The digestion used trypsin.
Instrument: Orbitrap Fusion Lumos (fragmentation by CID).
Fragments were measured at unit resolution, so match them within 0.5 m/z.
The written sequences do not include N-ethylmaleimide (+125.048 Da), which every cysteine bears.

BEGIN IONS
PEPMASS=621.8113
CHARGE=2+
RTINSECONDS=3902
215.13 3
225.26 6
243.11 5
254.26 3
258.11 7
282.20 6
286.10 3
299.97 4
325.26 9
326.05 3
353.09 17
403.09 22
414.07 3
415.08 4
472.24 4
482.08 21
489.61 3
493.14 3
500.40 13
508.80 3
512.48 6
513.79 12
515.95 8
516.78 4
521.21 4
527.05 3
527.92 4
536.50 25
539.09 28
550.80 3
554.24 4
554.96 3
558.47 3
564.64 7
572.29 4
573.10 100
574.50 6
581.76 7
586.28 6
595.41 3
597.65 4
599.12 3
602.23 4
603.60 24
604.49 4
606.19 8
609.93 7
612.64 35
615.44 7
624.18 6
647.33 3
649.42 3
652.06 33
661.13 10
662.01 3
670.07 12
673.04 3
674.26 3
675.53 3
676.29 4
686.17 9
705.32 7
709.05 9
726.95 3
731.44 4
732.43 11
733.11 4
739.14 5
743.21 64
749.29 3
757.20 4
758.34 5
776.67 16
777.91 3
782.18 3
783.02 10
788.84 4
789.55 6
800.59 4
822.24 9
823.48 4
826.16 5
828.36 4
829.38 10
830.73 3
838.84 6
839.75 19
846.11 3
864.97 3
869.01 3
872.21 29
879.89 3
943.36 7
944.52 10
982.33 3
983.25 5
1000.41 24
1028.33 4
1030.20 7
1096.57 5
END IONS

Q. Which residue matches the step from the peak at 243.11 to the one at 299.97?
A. With a residue mass of 57.02, glycine (G) matches the gap of 56.86.

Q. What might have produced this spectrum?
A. ELGAEGIGLCR
Estimated confidence: firm

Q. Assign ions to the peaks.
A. 403.09 = y2 +CR, 573.10 = y4 +GL, 686.17 = y5 +I, 743.21 = y6 +G, 872.21 = y7 +E, 943.36 = y8 +A, 1000.41 = y9 +G, 243.11 = b2 +EL, 299.97 = b3 +G, 670.07 = b7, 982.33 = y9-18, 353.09 = b4-18, 482.08 = b5-18, 539.09 = b6-18, 652.06 = b7-18, 709.05 = b8-18, 822.24 = b9-18, 612.64 = precursor-18^2+

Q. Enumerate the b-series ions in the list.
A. b2, b3 and b7.

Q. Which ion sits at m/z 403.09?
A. The ion observed at m/z 403.09 is y2. It represents the last 2 residues (CR), charge 1+.